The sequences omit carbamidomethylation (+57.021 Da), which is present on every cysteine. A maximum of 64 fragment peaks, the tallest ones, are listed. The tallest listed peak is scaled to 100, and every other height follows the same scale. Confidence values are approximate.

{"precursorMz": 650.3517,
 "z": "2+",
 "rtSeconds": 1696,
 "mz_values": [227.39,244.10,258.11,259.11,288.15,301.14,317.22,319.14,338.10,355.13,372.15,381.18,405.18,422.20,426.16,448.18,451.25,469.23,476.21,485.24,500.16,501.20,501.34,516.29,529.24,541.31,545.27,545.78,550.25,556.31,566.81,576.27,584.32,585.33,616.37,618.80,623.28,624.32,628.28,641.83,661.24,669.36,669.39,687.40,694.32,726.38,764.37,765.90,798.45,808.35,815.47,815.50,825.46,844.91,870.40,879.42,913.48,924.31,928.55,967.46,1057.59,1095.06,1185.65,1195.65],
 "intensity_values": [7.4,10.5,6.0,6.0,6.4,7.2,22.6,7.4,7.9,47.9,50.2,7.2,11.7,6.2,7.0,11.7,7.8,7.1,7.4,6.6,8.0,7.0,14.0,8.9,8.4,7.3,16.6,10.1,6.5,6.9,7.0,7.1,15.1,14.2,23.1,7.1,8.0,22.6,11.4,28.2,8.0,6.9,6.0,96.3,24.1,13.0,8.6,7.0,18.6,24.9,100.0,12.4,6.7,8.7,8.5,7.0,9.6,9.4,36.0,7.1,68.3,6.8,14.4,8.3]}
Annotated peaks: 317.22 [y3+] | 501.34 [y5+] | 616.37 [y6+] | 687.40 [y7+] | 815.47 [y8+] | 928.55 [y9+] | 1057.59 [y10+] | 1185.65 [y11+] | 372.15 [b3+] | 485.24 [b4+] | 870.40 [b8+] | 669.39 [y7-H2O+] | 798.45 [y8-NH3+] | 584.32 [y11-H2O++] | 355.13 [b3-NH3+] | 641.83 [precursor-NH3++]
Potential peptides:
1. NQELQADAIGIK (firm)
Modifications: none
Cleavages seen: 9 of 11
Protein match: Hypothetical peptidase (BruAb1_1746, Q57BC0)
Position in protein: 198-209
Organism: Brucella abortus
Residues the ladder does not order: G10-K12

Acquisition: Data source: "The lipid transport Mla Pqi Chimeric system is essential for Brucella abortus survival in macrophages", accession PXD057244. The material is from Brucella abortus. Sample details: material: cell lysate; extract: Strep-tag affinity pull-down of MpcA (MagStrep XT beads). Proteins were digested with trypsin. Instrument = timsTOF Pro.